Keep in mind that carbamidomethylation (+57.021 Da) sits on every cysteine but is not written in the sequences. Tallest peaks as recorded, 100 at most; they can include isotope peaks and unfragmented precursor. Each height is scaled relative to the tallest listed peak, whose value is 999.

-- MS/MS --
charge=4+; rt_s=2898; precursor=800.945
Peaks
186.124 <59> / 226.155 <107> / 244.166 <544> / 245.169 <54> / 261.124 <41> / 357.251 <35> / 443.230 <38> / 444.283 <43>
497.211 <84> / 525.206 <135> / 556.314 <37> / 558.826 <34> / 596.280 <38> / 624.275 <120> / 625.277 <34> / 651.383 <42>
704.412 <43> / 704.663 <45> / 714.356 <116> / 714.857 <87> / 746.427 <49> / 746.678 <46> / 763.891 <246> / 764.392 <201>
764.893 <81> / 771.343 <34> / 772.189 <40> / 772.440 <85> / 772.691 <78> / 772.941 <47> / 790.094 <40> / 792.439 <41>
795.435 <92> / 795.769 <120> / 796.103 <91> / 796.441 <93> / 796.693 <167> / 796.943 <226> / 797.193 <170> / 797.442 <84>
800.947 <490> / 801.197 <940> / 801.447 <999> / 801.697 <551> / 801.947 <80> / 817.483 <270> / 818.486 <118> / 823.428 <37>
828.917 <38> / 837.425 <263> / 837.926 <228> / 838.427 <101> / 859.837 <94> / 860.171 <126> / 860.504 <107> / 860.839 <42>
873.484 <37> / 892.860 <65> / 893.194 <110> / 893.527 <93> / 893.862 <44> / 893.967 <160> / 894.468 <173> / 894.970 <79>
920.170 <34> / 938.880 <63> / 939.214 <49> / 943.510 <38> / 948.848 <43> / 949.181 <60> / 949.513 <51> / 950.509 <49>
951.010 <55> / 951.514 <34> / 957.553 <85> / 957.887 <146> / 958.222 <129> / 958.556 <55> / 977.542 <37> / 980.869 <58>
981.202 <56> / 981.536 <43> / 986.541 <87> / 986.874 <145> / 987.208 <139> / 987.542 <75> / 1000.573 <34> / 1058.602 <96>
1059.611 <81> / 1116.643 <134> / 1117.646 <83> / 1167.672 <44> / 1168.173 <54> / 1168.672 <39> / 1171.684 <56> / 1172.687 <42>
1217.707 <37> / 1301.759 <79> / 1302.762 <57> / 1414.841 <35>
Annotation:
| m/z | ion |
|---|---|
| 186.124 | internal GK |
| 226.155 | y2-H2O |
| 244.166 | y2 |
| 245.169 | y2 iso1 |
| 261.124 | internal PY |
| 357.251 | y3 |
| 444.283 | y4 |
| 497.211 | a5 |
| 525.206 | b5 |
| 558.826 | y10^2+ |
| 596.280 | a6 |
| 624.275 | b6 |
| 625.277 | b6 iso1 |
| 651.383 | y12^2+ |
| 714.356 | b13^2+ |
| 714.857 | b13^2+ iso1 |
| 763.891 | b14^2+ |
| 764.392 | b14^2+ iso1 |
| 764.893 | b14^2+ iso2 |
| 771.343 | b7 |
| 772.189 | y28^4+ |
| 772.440 | y28^4+ iso1 |
| 772.691 | y28^4+ iso2 |
| 772.941 | y28^4+ iso3 |
| 795.435 | b22^3+ |
| 795.769 | b22^3+ iso1 |
| 796.103 | b22^3+ iso2 |
| 796.441 | b22^3+ iso3 |
| 796.693 | precursor-NH3^4+ |
| 796.943 | precursor-NH3^4+ iso1 |
| 797.193 | precursor-NH3^4+ iso2 |
| 797.442 | precursor-NH3^4+ iso3 |
| 800.947 | precursor^4+ |
| 801.197 | precursor^4+ iso1 |
| 801.447 | precursor^4+ iso2 |
| 801.697 | precursor^4+ iso3 |
| 817.483 | y7 |
| 818.486 | y7 iso1 |
| 828.917 | b15-NH3^2+ |
| 837.425 | b15^2+ |
| 837.926 | b15^2+ iso1 |
| 838.427 | b15^2+ iso2 |
| 859.837 | y23^3+ |
| 860.171 | y23^3+ iso1 |
| 860.504 | y23^3+ iso2 |
| 860.839 | y23^3+ iso3 |
| 892.860 | y24^3+ |
| 893.194 | y24^3+ iso1 |
| 893.527 | y24^3+ iso2 |
| 893.862 | y24^3+ iso3 |
| 893.967 | b16^2+ |
| 894.468 | b16^2+ iso1 |
| 894.970 | b16^2+ iso2 |
| 948.848 | b26^3+ |
| 949.181 | b26^3+ iso1 |
| 949.513 | b26^3+ iso2 |
| 957.553 | y26^3+ |
| 957.887 | y26^3+ iso1 |
| 958.222 | y26^3+ iso2 |
| 958.556 | y26^3+ iso3 |
| 986.541 | b27^3+ |
| 986.874 | b27^3+ iso1 |
| 987.208 | b27^3+ iso2 |
| 987.542 | b27^3+ iso3 |
| 1116.643 | y10 |
| 1117.646 | y10 iso1 |
| 1171.684 | y21-NH3^2+ |
| 1301.759 | y12 |
| 1302.762 | y12 iso1 |
| 1414.841 | y13 |
Best match: DSQGHVFATRLTNVFIIGKGNKPYISLPK [very strong]
Mods: none
Molecular formula: C147H234N40O40
Theoretical neutral mass: 3199.7506 Da
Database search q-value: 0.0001
Protein match: Small ribosomal subunit protein eS4 (RpS4, P41042)
Position in protein: 212-240
Protein's organism: Drosophila melanogaster
Order taken from the database: S2-Q3, G4-H5, A8-N13, G18-K19, G20-K22, P23-I25, P28-K29

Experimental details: The biological source of the sample is Drosophila melanogaster. The sample: material: ovary; genotype: transgenic Zucchini-TurboID; treatment: bait: Zucchini-TurboID; extract: streptavidin-enriched biotinylated peptides. For digestion, trypsin was used. Fragmentation by HCD; spectra measured on Orbitrap Eclipse.